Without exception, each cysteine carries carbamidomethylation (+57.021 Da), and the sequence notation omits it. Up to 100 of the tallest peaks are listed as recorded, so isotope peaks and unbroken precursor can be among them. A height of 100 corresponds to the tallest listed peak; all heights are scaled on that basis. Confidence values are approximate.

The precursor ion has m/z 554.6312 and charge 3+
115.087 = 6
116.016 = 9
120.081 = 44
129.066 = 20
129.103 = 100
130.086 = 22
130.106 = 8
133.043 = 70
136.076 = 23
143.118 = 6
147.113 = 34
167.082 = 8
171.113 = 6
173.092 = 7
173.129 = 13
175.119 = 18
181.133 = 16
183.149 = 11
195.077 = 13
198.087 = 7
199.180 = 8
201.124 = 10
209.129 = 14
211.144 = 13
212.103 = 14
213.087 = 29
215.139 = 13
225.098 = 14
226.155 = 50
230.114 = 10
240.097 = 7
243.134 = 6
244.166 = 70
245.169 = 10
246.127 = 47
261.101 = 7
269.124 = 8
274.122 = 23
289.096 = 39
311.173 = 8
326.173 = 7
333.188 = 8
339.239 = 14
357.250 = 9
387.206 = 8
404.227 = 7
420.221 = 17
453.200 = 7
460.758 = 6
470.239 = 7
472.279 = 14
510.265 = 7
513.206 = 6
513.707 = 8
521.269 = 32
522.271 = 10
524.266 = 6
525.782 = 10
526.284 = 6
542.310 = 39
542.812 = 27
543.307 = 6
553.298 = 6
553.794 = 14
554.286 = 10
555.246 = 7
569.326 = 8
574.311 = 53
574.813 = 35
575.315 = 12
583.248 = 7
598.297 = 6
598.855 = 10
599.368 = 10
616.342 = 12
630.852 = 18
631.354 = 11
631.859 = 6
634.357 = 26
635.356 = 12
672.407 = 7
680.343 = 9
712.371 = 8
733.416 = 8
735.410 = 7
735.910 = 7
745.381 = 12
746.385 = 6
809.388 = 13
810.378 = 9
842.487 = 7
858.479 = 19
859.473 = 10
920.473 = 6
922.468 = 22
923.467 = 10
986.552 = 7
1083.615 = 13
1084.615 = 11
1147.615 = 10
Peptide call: GACLLPKIETM[Oxidation]REK
Confidence: very high
Modifications: oxidation on M11 | Mass error: +4.6 ppm | Share of listed intensity explained: 41% | Bonds covered: 9 of 13 | Organism: Bos taurus | Precursor neutral mass: 1660.872 Da | Stretches of unproven order: G1-A2, T10-E13
Annotated peaks: 147.113 is y1; 680.343 is y5; 809.388 is y6; 922.468 is y7; 525.782 is y8++; 1147.615 is y9; 574.311 is y9++; 630.852 is y10++; 129.066 is b2; 289.096 is b3; 129.103 is y1-H2O; 130.086 is y1-NH3; 616.342 is y5-CH4SO; 745.381 is y6-CH4SO; 1083.615 is y9-CH4SO; 542.310 is y9-CH4SO++; 598.855 is y10-CH4SO++; 261.101 is a3; 133.043 is imm. C(cam); 130.106 is y1-H2O 13C; 526.284 is y8++ 13C; 542.812 is y9-CH4SO++ 13C; 574.813 is y9++ 13C; 575.315 is y9++ 13C2; 631.354 is y10++ 13C; 631.859 is y10++ 13C2; 746.385 is y6-CH4SO 13C; 923.467 is y7 13C; 1084.615 is y9-CH4SO 13C

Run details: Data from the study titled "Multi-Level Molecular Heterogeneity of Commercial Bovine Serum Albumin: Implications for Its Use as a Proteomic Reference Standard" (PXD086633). The specimen is from Bos taurus. The study characterises molecular heterogeneity of commercial bovine serum albumin preparations used as proteomic reference standards, including co-purified plasma and milk proteins, genetic variants, non-enzymatic modifications and non-specific proteolysis. Preparations from several commercial suppliers were digested and analysed by nanoflow LC-MS/MS, one run per supplier. Sample details: material: commercial serum albumin preparation; commercial source: Sigma-Aldrich; extract: reduced, carbamidomethylated, trypsin digest. The proteins had been digested by trypsin. Fragmentation was carried out by HCD, with Q Exactive as the instrument.